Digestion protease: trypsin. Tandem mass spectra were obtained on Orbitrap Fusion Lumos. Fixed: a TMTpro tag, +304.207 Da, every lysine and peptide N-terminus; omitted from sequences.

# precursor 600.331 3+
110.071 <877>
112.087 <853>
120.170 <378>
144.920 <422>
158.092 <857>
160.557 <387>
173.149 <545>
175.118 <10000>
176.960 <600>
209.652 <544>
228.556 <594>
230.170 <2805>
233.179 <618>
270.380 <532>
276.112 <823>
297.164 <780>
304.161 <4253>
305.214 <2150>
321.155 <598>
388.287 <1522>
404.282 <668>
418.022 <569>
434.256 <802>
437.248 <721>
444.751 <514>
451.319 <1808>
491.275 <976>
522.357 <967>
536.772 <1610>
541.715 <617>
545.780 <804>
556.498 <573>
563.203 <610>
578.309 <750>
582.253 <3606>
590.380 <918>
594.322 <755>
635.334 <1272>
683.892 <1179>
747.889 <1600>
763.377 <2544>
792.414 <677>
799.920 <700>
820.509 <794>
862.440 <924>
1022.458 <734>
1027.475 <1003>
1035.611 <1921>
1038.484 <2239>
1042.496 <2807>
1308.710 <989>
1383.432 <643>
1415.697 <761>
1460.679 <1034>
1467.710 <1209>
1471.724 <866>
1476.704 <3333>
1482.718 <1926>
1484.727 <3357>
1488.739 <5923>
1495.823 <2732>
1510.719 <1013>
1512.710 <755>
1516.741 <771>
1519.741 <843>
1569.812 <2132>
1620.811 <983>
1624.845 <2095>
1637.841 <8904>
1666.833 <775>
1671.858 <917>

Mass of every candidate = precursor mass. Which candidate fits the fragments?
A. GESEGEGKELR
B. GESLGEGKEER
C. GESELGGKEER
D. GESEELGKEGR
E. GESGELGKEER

E
Matched b and y ions stand at 6 for A, 8 for B, 8 for C, 5 for D and 10 for E.

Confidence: 98%
Peak identities: y1 at 175.118, y2 at 304.161, y6 at 1035.611, y9 at 1308.710, b2 at 491.275, b3 at 578.309, b4 at 635.334, b8++ at 683.892, b9 at 1495.823, b10 at 1624.845, y1-NH3 at 158.092, parent-H2O+++ at 594.322, imm. R-NH3 at 112.087, tag ion at 305.214